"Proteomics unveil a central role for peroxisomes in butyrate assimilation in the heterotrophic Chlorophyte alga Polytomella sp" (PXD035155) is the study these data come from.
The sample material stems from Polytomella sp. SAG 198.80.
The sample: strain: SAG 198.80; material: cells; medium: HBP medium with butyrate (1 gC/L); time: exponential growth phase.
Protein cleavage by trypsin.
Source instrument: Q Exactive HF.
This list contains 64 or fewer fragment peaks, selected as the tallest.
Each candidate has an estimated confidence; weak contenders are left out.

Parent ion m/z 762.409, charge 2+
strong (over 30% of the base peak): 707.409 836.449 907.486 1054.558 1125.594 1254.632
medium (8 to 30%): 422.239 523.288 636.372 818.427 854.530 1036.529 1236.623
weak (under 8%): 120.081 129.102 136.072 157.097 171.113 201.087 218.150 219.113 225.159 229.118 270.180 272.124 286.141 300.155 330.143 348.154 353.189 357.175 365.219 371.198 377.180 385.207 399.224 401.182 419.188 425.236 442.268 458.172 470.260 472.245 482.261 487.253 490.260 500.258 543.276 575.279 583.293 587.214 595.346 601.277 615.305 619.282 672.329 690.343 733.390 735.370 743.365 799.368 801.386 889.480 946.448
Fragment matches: 218.150 is y2; 365.219 is y3; 422.239 is y4; 523.288 is y5; 636.372 is y6; 707.409 is y7; 836.449 is y8; 907.486 is y9; 1054.558 is y10; 1125.594 is y11; 1254.632 is y12; 171.113 is b2; 270.180 is b3; 399.224 is b4; 470.260 is b5; 129.102 is y1-H2O; 889.480 is y9-H2O; 1236.623 is y12-H2O; 442.268 is a5; 157.097 is internal-GV; 201.087 is internal-EA; 219.113 is internal-AF; 229.118 is internal-VE; 272.124 is internal-AEA; 286.141 is internal-GVE; 300.155 is internal-VEA; 330.143 is internal-EAF-H2O; 348.154 is internal-EAF; 357.175 is internal-GVEA; 377.180 is internal-TGFA; 385.207 is internal-AEAL; 120.081 is immonium F
Candidates:
1. LGVEAFAEALTGFAK, confident
Modified residues: none
Elemental formula: C71H110N16O21
Calculated mass: 1522.8031 Da
Share of listed intensity explained: 80%
Bond coverage: 12 of 14
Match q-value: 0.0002